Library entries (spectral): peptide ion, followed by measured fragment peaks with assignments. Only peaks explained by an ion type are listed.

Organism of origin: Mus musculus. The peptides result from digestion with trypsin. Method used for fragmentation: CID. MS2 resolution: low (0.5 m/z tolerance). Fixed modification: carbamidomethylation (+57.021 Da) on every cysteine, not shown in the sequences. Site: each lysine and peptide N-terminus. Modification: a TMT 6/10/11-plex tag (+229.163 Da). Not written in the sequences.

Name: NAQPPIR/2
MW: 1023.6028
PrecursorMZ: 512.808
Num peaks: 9
175.1 171 y1
344.1 191 b1
415.1 162 b2
465.1 368 y4-17
482.2 373 y4
543.1 999 b3
544.2 96 b3 iso1
610.3 119 y5
681.1 184 y6
Assignment confidence: 90%

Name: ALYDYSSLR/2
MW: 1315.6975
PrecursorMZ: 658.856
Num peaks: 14
301.3 47 b1
414.3 83 b2
577.3 81 b3
625.2 999 y5
626.4 106 y5 iso1
649.8 470 prec-18(2+)
692.3 889 b4
693.3 89 b4 iso1
903.3 82 y7
1011.4 53 b7-18
1016.3 87 y8
1029.5 64 b7
1124.6 50 b8-18
1142.5 73 b8
Assignment confidence: 99%

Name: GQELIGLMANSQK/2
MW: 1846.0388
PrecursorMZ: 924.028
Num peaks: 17
544.1 345 b3
591.1 110 y3
629.1 209 a4
657.2 604 b4
705.3 241 y4
770.3 638 b5
771.2 117 b5 iso1
776.2 306 y5
827.2 115 b6
907.3 433 y6
914.8 539 prec-18(2+)
940.4 288 b7
1071.4 255 b8
1077.3 999 y8
1078.3 126 y8 iso1
1190.4 355 y9
1303.6 186 y10
Assignment confidence: 99%

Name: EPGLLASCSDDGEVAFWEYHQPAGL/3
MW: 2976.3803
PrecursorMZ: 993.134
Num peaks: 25
359.3 226 b1
622.3 190 y6
626.4 124 b4
739.4 186 b5
740.5 68 b5 iso1
772.1 70 b13-18(2+)
781.1 246 b13(2+)
785.3 199 y7
786.4 92 y7 iso1
810.4 288 b6
811.4 90 b6 iso1
821.5 95 b14-18(2+)
830.6 582 b14(2+)
866.2 999 b15(2+)
897.6 110 b7
914.4 423 y8
915.3 235 y8 iso1
939.4 410 b16(2+)
1032.9 453 b17(2+)
1057.6 85 b8
1100.5 383 y9
1101.6 257 y9 iso1
1318.6 238 y11
1319.6 180 y11 iso1
1417.8 73 y12
Assignment confidence: 99%

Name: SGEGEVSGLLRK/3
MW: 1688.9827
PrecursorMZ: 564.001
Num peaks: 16
376.3 245 y1
457.7 63 b8-18(2+)
501.4 999 y7(2+)
503.2 182 b3
515.2 149 y2-17
558.0 557 prec-18(3+)
594.4 375 y9(2+)
628.4 127 y3-17
658.0 195 b11(2+)
687.5 215 y11(2+)
689.2 535 b5
758.4 68 y4
788.3 109 b6
798.4 49 y5-17
932.3 115 b8
1045.4 46 b9
Assignment confidence: 99%